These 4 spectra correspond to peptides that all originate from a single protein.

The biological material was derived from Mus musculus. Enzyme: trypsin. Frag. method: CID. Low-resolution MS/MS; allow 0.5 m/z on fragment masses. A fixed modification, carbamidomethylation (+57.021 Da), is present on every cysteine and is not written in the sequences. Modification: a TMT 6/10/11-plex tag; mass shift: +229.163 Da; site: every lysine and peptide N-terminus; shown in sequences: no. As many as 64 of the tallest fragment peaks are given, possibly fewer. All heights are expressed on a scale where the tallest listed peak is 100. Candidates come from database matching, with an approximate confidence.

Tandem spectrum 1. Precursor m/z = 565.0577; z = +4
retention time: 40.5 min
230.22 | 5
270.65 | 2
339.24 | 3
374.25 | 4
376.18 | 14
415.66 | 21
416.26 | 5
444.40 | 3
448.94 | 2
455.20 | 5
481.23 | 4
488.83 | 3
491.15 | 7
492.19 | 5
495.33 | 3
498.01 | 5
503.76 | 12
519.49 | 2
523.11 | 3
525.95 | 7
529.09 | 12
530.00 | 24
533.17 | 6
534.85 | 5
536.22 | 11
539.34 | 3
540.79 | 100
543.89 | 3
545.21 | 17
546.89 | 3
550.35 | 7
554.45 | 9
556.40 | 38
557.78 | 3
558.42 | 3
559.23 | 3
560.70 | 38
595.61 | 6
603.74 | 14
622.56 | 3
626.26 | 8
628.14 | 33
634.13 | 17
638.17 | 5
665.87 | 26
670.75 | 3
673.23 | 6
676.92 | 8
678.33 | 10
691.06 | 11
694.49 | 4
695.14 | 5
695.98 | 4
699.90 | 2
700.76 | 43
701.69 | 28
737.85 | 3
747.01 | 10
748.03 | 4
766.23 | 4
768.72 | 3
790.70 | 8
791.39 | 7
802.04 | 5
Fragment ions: 376.18 y1; 491.15 y2; 638.17 y3; 766.23 y4; 626.26 y8^2; 691.06 y9^2; 790.70 y11^2; 503.76 b7^2; 603.74 b9^2; 540.79 b12^3; 628.14 b14^3; 560.70 prec-H2O^4
Rank 1: RPGHSLEAEREQFDK
Confidence: confident
Could also be: n/a

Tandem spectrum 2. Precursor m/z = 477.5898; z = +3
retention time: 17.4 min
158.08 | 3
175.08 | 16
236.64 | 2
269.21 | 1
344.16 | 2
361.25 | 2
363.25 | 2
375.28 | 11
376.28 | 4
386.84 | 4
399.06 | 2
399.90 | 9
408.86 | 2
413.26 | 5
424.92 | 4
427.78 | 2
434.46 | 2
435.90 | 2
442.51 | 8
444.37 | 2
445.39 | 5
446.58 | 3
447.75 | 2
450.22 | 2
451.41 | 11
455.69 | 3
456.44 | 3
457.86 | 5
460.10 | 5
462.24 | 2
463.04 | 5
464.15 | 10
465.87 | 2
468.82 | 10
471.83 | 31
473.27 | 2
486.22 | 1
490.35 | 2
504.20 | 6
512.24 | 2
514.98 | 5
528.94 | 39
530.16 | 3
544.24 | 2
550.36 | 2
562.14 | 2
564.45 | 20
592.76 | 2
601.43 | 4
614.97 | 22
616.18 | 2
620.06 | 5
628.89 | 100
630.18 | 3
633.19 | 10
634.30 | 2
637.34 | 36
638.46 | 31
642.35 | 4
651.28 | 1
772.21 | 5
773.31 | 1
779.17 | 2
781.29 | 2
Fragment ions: 175.08 y1; 375.28 y3; 504.20 y4; 633.19 y5; 451.41 y7^2; 344.16 b1; 642.35 b4; 399.90 b5^2; 464.15 b6^2; 528.94 b7^2; 564.45 b8^2; 628.89 b9^2; 158.08 y1-NH3; 471.83 prec-H2O^3; 376.28 y3 13C; 634.30 y5 13C
Rank 1: NQGLREEAER
Confidence: confident
Could also be: n/a

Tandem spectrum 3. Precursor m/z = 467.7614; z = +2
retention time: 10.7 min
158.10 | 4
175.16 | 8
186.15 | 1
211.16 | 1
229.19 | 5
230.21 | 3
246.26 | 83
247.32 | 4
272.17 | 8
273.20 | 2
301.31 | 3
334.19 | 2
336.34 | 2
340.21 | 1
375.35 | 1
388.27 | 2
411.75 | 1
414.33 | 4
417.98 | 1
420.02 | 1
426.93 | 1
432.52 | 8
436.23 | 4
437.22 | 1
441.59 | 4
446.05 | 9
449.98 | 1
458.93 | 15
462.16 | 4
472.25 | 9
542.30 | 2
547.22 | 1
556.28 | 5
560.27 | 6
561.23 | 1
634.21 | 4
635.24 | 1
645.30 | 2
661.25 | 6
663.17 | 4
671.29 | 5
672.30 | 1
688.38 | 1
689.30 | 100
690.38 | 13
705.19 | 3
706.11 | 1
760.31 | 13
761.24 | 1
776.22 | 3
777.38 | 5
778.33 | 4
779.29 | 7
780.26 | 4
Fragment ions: 175.16 y1; 246.26 y2; 634.21 y6; 560.27 b4; 689.30 b5; 760.31 b6; 158.10 y1-NH3; 542.30 b4-H2O; 671.29 b5-H2O; 458.93 prec-H2O^2; 561.23 b4 13C; 635.24 y6 13C; 672.30 b5-H2O 13C; 690.38 b5 13C; 761.24 b6 13C
Rank 1: ASATEAR
Confidence: confident
Could also be: n/a

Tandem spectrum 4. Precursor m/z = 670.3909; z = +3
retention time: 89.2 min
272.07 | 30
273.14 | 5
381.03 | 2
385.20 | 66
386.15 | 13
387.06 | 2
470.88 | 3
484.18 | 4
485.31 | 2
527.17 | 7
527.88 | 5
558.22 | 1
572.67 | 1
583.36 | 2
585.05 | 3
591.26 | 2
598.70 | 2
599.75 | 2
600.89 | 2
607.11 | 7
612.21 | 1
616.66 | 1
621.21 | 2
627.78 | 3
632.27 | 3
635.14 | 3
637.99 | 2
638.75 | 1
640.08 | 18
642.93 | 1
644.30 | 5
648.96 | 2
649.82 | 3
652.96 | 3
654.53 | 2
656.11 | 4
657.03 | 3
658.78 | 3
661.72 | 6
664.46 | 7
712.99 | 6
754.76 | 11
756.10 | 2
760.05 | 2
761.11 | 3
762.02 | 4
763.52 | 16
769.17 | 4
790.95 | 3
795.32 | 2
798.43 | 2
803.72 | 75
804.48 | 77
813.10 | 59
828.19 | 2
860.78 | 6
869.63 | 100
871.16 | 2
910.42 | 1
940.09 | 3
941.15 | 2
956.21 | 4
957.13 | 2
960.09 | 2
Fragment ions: 272.07 y2; 385.20 y3; 484.18 y4; 585.05 y5; 956.21 y8; 627.78 y11^2; 656.11 b4; 763.52 b12^2; 813.10 b13^2; 869.63 b14^2; 803.72 b13-H2O^2; 640.08 b10-H2O^2 or b10-NH3^2; 754.76 b12-H2O^2 or b12-NH3^2; 485.31 y4 13C; 957.13 y8 13C
Rank 1: ALELVGQLQDQTVLPR
Confidence: confident
Could also be: n/a

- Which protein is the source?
  Huntingtin-interacting protein 1-related protein (Hip1r, Q9JKY5).

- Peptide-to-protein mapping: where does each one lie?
  RPGHSLEAEREQFDK (15-29), NQGLREEAER (429-438), ASATEAR (440-446), ALELVGQLQDQTVLPR (732-747).

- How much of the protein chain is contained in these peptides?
  Residues covered: 48; residues in the protein: 1068; coverage: 4%.